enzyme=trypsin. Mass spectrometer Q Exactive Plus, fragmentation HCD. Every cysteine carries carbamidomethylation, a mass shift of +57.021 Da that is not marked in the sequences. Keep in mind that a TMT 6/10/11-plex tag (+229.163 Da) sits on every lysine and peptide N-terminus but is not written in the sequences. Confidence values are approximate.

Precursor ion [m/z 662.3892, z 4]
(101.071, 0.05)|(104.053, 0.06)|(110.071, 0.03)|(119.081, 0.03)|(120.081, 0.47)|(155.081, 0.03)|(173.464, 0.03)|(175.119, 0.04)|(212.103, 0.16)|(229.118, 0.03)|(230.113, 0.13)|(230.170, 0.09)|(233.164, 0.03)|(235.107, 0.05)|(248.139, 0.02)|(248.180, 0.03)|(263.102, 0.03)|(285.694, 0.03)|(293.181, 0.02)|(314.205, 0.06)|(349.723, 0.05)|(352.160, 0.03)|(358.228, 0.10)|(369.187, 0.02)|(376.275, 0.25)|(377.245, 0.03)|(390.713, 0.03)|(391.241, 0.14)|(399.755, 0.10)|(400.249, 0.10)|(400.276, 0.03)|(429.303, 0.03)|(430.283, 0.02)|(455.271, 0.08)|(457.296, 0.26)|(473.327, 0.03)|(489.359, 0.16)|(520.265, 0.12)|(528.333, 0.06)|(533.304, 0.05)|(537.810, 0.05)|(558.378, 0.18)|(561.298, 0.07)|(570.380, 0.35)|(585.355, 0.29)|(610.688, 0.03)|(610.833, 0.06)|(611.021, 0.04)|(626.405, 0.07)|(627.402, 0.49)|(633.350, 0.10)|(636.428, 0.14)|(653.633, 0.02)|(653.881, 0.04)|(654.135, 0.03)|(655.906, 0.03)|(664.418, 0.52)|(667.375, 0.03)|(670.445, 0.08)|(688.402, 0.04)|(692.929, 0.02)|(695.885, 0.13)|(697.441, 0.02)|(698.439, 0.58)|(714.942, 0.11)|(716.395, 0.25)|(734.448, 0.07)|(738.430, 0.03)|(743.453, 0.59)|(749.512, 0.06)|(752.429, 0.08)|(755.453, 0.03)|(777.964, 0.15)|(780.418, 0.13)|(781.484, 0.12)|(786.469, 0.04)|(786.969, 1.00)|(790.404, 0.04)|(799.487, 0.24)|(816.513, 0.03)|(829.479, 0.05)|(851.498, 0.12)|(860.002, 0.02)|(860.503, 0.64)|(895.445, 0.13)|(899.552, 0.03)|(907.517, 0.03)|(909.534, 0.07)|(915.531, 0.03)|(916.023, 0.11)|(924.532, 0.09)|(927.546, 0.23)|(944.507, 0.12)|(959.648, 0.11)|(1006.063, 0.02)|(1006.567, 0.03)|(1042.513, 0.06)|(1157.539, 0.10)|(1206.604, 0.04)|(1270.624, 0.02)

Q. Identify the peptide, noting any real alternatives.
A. QVLGATQFSGTPDRPILFLK
Conf.: confident, 99%
Other possibilities: none

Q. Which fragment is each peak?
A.
101.07,imm Q
120.08,imm F
212.10,internal TQ-H2O
230.11,internal TQ
230.17,intact tag
235.11,internal FS
358.23,b1
369.19,internal PDR
376.28,y1
429.30,a2
457.30,b2
489.36,y2
558.38,y7 2+
570.38,b3
627.40,b4
636.43,y3
655.91,y9-NH3 2+
664.42,y9 2+
670.45,a5
698.44,b5
714.94,y10 2+
734.45,y11-H2O 2+
743.45,y11 2+
749.51,y4
777.96,y12-H2O 2+
781.48,b6-H2O
786.97,y12 2+
799.49,b6
851.50,y13-H2O 2+
860.50,y13 2+
899.55,a7
909.53,b7-H2O
915.53,y14-H2O 2+
916.02,y14-NH3 2+
924.53,y14 2+
927.55,b7
959.65,y6
1006.06,b17 2+
1006.57,b17 2+ 13C

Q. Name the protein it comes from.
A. Glutaminase-like protein (CTHT_0062180, G0SE26, Chaetomium thermophilum), residues 367 to 386.

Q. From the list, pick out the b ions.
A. b1, b2, b3, b4, b5, b6, b7 and b17.

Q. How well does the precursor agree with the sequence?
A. -1.3 ppm, based on a calculated m/z of 662.3900.

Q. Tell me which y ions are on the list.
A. y1, y2, y3, y4, y6, y7, y9, y10, y11, y12, y13 and y14.